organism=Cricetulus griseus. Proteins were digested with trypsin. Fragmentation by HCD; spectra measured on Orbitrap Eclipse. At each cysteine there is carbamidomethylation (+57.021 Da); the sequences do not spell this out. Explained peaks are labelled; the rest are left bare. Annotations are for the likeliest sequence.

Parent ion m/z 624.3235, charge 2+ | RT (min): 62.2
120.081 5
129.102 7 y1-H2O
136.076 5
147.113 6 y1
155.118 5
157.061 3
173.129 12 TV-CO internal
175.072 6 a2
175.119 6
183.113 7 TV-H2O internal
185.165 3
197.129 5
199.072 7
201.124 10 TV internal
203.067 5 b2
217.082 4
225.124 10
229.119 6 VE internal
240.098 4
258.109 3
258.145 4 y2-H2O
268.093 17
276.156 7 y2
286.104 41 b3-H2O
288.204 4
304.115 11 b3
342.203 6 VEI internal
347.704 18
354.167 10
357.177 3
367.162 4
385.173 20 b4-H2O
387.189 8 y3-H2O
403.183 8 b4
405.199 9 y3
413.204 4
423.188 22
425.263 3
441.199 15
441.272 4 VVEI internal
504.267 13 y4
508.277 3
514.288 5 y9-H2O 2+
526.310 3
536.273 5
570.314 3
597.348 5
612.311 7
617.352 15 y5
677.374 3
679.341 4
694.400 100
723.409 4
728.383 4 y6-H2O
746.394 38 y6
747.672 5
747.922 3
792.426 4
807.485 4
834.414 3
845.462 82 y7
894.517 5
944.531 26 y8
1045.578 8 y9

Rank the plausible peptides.
- DSTVVEIVEEK, probability 99%

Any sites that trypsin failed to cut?
Missed sites: 0.

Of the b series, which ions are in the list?
b2, b3 and b4.

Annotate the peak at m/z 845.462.
m/z 845.462, ion y7, the last 7 residues (VEIVEEK), charge 1+.